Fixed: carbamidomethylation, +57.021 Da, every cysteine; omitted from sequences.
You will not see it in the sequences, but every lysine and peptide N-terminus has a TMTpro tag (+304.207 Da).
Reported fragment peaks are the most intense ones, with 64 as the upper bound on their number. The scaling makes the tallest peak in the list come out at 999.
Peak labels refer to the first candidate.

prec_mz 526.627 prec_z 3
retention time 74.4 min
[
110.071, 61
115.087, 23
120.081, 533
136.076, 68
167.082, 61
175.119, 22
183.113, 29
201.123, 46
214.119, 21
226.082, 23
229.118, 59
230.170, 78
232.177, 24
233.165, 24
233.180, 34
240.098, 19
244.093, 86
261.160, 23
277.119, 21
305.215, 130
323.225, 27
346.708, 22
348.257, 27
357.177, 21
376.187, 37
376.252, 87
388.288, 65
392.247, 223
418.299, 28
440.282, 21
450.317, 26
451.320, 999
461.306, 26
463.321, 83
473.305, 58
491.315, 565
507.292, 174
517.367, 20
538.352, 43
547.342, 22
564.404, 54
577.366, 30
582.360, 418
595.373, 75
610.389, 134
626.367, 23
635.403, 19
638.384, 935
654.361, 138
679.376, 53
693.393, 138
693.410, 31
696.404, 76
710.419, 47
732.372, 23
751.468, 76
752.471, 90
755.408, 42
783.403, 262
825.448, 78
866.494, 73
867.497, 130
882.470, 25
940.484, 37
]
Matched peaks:
| m/z | ion |
|---|---|
| 451.320 | y_1 |
| 582.360 | y_2 |
| 696.404 | y_3 |
| 376.252 | b_1 |
| 507.292 | b_2 |
| 654.361 | b_3 |
| 783.403 | b_4 |
| 882.470 | b_5 |
| 679.376 | y_3-17 |
| 348.257 | a_1 |
| 626.367 | a_3 |
| 755.408 | a_4 |
| 201.123 | int EV-28 |
| 214.119 | int VN |
| 229.118 | int EV |
| 277.119 | int FE |
| 376.187 | int FEV |
| 120.081 | immonium F |
| 305.215 | whole tag |
Top hit: AMFEVNMK - very high
Chemical formula: C58[13C]14H118N12[15N]4O18S2
Calculated mass: 1576.8603 Da
Backbone bonds with an ion: 7 of 7
Order not shown by the fragments: none
Likely interfering peptide: SVFLDQMK (3+), giving b_2 491.315, b_3 638.384, y_3 710.419, b_4 751.468, y_4 825.448, b_5 866.494

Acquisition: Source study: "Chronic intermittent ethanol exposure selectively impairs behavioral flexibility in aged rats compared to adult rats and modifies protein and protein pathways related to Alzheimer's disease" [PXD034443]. Biological source: Rattus norvegicus. Experimental condition: material: hippocampus; time: young adult (8 weeks old at start); tmt mix: ethanol gavage and water gavage rats; fraction: 12. Peptides were generated by digestion with trypsin. Spectra were acquired on Q Exactive HF.